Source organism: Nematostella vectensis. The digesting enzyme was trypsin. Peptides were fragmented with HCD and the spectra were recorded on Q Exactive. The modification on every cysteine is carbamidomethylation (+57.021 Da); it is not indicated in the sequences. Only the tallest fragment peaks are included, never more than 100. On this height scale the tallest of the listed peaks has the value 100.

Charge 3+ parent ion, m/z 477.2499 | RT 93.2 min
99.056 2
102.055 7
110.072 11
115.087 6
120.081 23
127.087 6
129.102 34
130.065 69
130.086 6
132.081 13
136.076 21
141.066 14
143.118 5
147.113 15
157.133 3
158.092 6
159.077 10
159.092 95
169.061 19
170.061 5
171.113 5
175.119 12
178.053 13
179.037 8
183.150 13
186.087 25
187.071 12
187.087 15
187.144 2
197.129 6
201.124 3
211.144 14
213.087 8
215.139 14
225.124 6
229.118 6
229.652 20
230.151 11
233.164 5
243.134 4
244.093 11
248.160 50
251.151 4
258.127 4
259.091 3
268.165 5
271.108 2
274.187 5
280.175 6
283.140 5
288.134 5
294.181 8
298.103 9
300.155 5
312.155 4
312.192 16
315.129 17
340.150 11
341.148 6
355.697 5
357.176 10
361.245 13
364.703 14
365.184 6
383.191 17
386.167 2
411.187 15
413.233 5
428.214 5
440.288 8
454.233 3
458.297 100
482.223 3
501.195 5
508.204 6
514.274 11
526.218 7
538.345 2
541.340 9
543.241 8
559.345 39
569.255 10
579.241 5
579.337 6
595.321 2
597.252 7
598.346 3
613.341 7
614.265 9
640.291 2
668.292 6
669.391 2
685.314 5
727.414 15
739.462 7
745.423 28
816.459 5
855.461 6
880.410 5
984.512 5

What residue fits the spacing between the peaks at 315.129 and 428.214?
The peaks are 113.085 apart, matching leucine or isoleucine (L/I) with residue mass 113.084.

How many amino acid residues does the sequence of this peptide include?
It contains 13 residues.

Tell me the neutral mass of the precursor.
Using (m/z − 1.00728) × 3, the mass is 1428.728 Da.

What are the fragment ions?
147.113 = y1+, 248.160 = y2+, 361.245 = y3+, 458.297 = y4+, 229.652 = y4++, 559.345 = y5+, 280.175 = y5++, 745.423 = y6+, 816.459 = y7+, 186.087 = b2+, 315.129 = b3+, 428.214 = b4+, 543.241 = b5+, 685.314 = b7+, 129.102 = y1-H2O+, 130.086 = y1-NH3+, 230.151 = y2-H2O+, 440.288 = y4-H2O+, 727.414 = y6-H2O+, 364.703 = y6-NH3++, 984.512 = y9-H2O+, 169.061 = b2-NH3+, 298.103 = b3-NH3+, 411.187 = b4-NH3+, 526.218 = b5-NH3+, 597.252 = b6-NH3+, 668.292 = b7-NH3+, 158.092 = a2+, 159.077 = internal-DA-CO, 183.150 = internal-PL-CO, 187.071 = internal-DA, 187.144 = internal-LT-CO, 197.129 = internal-LT-H2O, 201.124 = internal-LD-CO, 211.144 = internal-PL, 215.139 = internal-LT, 225.124 = internal-EL-H2O, 229.118 = internal-LD, 243.134 = internal-EL, 244.093 = internal-NE, 288.134 = internal-WT, 294.181 = internal-TPL-H2O, 300.155 = internal-LDA, 312.192 = internal-TPL, 357.176 = internal-NEL, 102.055 = immonium E, 159.092 = immonium W

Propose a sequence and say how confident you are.
ANELDAAWTPLTK
Est. probability: 99%
Lower-ranked matches: none found

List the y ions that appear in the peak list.
y1, y2, y3, y4, y5, y6 and y7.

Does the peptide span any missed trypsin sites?
No missed cleavages.

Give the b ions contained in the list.
b2, b3, b4, b5 and b7.